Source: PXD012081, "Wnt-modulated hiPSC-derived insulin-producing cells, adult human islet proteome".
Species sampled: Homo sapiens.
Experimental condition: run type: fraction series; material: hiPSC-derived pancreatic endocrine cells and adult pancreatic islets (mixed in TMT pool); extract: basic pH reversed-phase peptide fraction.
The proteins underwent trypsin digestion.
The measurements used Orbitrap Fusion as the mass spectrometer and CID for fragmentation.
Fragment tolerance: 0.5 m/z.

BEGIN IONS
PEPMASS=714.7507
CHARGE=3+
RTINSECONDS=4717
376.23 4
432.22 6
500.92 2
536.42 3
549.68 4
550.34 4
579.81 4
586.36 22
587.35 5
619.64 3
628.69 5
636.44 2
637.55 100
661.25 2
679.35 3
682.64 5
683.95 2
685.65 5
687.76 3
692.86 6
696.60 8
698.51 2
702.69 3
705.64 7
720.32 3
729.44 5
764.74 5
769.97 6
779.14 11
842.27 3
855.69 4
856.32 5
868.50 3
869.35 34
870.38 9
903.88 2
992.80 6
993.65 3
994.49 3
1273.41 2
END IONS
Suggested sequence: [TMT6plex]-SDK[TMT6plex]PNASDPSVPLK[TMT6plex]
Confidence: very high, 99%
Chemical formula: C86[13C]12H163N20[15N]3O29
Monoisotopic mass: 2141.2301 Da
Explained intensity: 68%
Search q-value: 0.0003
Source protein: Mitochondrial genome maintenance exonuclease 1 (MGME1, Q9BQP7)
Protein positions: 109-122
Organism: Homo sapiens
Precursor neutral mass: 2141.230 Da
Matched peaks: y1 = 376.23 | b2 = 432.22 | b5++ = 500.92 | b7++ = 579.81 | y3 = 586.36 | y3 isotope = 587.35 | b8++ = 637.55 | b10-H2O++ = 720.32 | b10++ = 729.44 | b11-H2O++ = 769.97 | b11++ = 779.14 | b4-H2O = 868.50 | y6 = 869.35 | y6 isotope = 870.38